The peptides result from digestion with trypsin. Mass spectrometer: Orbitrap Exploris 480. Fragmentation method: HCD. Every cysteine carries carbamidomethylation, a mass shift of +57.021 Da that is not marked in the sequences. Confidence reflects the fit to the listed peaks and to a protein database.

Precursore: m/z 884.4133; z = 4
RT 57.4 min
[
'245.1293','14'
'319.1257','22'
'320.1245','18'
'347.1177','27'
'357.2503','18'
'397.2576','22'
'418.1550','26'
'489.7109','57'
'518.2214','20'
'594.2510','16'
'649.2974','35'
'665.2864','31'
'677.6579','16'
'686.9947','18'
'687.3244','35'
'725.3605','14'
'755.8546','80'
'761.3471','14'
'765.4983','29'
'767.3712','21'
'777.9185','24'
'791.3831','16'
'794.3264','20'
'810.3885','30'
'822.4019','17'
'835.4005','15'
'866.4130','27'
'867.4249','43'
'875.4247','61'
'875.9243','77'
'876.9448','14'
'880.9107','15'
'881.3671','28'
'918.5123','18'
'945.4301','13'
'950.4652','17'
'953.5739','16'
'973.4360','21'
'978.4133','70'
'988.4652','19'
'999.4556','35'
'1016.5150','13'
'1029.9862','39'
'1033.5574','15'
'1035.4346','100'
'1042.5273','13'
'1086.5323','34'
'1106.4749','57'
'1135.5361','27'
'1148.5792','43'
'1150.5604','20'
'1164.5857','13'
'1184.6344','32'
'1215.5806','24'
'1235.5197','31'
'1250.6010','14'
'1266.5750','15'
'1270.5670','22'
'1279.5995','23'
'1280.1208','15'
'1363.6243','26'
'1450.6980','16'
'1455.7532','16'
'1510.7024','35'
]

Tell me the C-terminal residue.
R, arginine.

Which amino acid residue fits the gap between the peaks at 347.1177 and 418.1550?
Observed difference: 71.0373. Matching residue: alanine (A). Residue mass: 71.0371.

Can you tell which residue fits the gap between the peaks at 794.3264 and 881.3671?
The separation is 87.0407, consistent with serine (S) at residue mass 87.0320.

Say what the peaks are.
* 1035.4346 = y9
* 978.4133 = y8
* 1106.4749 = y10
* 489.7109 = y8++
* 867.4249 = y23+++
* 1029.9862 = b18++
* 687.3244 = b18+++ 13C
* 649.2974 = b17+++
* 1510.7024 = y27++
* 1086.5323 = b19++
* 665.2864 = y5
* 1235.5197 = y11
* 810.3885 = b21+++
* 881.3671 = y7
* 347.1177 = b2
* 418.1550 = b3
* 319.1257 = a2
* 767.3712 = b20+++
* 973.4360 = b17++
* 1150.5604 = b20++
* 794.3264 = y6
* 518.2214 = y9++
* 686.9947 = b18+++
* 594.2510 = y4
* 1250.6010 = b22++

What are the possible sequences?
CWAPHPADRPSFSHLEGLLQEAGPSEACCVR
P(correct): 99%

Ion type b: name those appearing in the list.
b2, b3, b17, b18, b19, b20, b21 and b22.

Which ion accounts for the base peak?
m/z 1035.4346 is due to y9, that is, the last 9 residues (GPSEACCVR), charge 1+.

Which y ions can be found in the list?
y4, y5, y6, y7, y8, y9, y10, y11, y23 and y27.